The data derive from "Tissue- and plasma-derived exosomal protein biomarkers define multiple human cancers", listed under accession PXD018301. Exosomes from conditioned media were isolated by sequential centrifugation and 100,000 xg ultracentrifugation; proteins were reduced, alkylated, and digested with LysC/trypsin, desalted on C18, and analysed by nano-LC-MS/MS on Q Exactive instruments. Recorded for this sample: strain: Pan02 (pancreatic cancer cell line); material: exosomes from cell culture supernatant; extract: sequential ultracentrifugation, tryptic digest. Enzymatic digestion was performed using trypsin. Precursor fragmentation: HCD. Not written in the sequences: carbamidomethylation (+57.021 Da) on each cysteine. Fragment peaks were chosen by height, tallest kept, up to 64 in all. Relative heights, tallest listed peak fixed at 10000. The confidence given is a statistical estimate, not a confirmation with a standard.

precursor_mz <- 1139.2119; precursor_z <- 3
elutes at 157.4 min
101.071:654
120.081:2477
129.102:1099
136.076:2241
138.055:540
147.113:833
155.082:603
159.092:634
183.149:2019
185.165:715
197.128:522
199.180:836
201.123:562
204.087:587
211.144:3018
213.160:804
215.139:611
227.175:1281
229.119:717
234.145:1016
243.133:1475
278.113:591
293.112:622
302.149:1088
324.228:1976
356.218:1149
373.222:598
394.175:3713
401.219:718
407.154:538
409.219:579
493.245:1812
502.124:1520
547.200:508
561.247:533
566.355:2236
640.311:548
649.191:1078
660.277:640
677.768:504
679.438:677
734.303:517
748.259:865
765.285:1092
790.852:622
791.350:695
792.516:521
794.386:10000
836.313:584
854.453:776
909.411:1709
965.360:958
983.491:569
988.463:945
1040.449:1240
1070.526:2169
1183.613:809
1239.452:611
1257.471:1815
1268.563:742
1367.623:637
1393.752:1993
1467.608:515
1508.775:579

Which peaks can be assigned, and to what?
[(147.113, "y(1) +K"), (234.145, "y(2) +S"), (394.175, "y(3) +C"), (493.245, "y(4) +V"), (640.311, "y(5) +F"), (794.386, "y(7) +PG"), (909.411, "y(8) +D"), (1040.449, "y(9) +M"), (1268.563, "y(11) +EV"), (1367.623, "y(12) +V"), (765.285, "b(6)"), (965.360, "b(8) +AE"), (1257.471, "b(10) +YE"), (1467.608, "b(12) +PL"), (129.102, "y(1)-H2O"), (502.124, "b(4)-NH3"), (649.191, "b(5)-NH3"), (748.259, "b(6)-NH3"), (1239.452, "b(10)-H2O"), (101.071, "a(1)"), (155.082, "internal PG"), (183.149, "internal PL-CO"), (185.165, "internal LV-CO"), (199.180, "internal LL-CO"), (201.123, "internal VE-CO"), (211.144, "internal PL"), (213.160, "internal LV"), (215.139, "internal LE-CO"), (227.175, "internal LL"), (229.119, "internal VE"), (243.133, "internal LE"), (293.112, "internal EY"), (302.149, "internal PGF"), (324.228, "internal PLL"), (356.218, "internal LLE"), (401.219, "internal PGFV"), (561.247, "internal PGFVC"), (566.355, "internal PLLLE"), (679.438, "internal PLLLEI"), (120.081, "imm(F)"), (136.076, "imm(Y)")]

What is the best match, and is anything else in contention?
  QCDDFVAEYEPLLLEILVEVMDPGFVCSK - very strong, 99%

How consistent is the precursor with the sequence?
The calculated m/z equals 1139.2097; accordingly, the error equals +1.9 ppm.

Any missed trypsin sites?
It has none.

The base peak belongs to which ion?
mz=794.386; ion=y(7); description=the last 7 residues (PGFVCSK), charge 1+

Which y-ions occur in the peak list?
y1, y2, y3, y4, y5, y7, y8, y9, y11 and y12.